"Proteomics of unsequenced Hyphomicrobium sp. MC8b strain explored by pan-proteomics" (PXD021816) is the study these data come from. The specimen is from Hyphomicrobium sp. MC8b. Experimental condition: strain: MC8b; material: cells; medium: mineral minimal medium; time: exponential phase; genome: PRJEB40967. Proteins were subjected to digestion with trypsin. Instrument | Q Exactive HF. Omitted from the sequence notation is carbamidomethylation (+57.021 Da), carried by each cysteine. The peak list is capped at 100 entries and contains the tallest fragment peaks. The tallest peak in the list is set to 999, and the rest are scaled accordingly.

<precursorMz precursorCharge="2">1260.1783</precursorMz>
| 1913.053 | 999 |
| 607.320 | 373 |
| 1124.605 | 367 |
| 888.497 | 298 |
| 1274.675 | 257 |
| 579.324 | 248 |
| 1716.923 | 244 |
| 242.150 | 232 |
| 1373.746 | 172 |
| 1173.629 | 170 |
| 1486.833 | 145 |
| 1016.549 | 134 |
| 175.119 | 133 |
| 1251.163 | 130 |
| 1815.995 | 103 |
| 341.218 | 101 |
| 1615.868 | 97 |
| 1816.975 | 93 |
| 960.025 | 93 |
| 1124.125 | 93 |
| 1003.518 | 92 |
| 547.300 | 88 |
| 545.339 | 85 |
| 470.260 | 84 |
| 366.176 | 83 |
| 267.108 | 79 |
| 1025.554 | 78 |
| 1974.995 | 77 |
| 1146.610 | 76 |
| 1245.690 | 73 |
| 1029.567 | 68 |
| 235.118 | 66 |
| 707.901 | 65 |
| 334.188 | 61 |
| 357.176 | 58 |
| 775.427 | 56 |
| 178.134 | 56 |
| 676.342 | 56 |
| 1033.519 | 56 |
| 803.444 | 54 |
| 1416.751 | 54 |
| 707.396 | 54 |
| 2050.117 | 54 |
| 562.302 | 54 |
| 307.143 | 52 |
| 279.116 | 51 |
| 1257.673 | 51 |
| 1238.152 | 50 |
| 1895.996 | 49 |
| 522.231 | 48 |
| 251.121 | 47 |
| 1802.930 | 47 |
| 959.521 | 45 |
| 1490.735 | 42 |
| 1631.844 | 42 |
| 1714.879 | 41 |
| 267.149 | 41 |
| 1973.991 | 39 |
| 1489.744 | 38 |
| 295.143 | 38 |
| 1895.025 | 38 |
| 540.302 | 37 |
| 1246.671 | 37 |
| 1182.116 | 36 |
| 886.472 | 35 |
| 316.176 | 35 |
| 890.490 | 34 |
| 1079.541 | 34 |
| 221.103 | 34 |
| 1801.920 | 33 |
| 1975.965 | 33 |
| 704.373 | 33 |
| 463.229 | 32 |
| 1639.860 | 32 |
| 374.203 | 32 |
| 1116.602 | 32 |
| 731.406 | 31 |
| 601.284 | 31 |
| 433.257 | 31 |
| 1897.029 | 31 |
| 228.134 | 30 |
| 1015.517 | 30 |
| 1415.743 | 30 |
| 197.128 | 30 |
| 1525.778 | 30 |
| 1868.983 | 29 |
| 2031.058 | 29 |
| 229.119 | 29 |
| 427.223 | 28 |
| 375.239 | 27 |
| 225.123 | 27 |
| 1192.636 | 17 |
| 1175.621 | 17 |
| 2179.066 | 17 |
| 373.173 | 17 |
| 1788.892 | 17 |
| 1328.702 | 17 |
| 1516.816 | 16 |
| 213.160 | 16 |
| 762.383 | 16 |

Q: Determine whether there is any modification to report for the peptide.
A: Modifications to report: none.

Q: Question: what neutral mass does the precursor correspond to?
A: Neutral mass: 2518.342 Da; formula: (m/z − 1.00728) × 2.

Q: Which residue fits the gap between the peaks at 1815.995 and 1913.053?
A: The distance between the peaks is 97.058, which fits the residue mass of proline (P), 97.053.

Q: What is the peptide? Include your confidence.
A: LQVEHPVTELVTGIDLVEQMIR
Posterior probability: 99%

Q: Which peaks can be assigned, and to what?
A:
175.119: y1
547.300: y4
676.342: y5
888.497: y7
1003.518: y8
1116.602: y9
1173.629: y10
1274.675: y11
1373.746: y12
1486.833: y13
1615.868: y14
1716.923: y15
1815.995: y16
1913.053: y17
2050.117: y18
1025.554: y18^2
242.150: b2
341.218: b3
470.260: b4
607.320: b5
704.373: b6
803.444: b7
1033.519: b9
1146.610: b10
1245.690: b11
1516.816: b14
1631.844: b15
1257.673: y11-NH3
1895.025: y17-H2O
1895.996: y17-NH3
1016.549: y18-H2O^2
225.123: b2-NH3
886.472: b8-H2O
1015.517: b9-H2O
1328.702: b12-H2O
579.324: a5
1251.163: parent-H2O^2
197.128: internal-PV
213.160: internal-LV
228.134: internal-QV
229.119: internal-VE
235.118: internal-HP
267.108: internal-EH
334.188: internal-HPV
357.176: internal-QVE
366.176: internal-VEH
463.229: internal-VEHP
540.302: internal-PVTEL

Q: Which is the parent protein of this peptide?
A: propionyl-CoA carboxylase (HYPDE_34123, N0BDC9, Hyphomicrobium denitrificans), residues 293 to 314.

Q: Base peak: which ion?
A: m/z 1913.053 = y17; the last 17 residues (PVTELVTGIDLVEQMIR), charge 1+.

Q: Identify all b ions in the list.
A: b2, b3, b4, b5, b6, b7, b9, b10, b11, b14 and b15.

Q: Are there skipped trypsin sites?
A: No site was missed.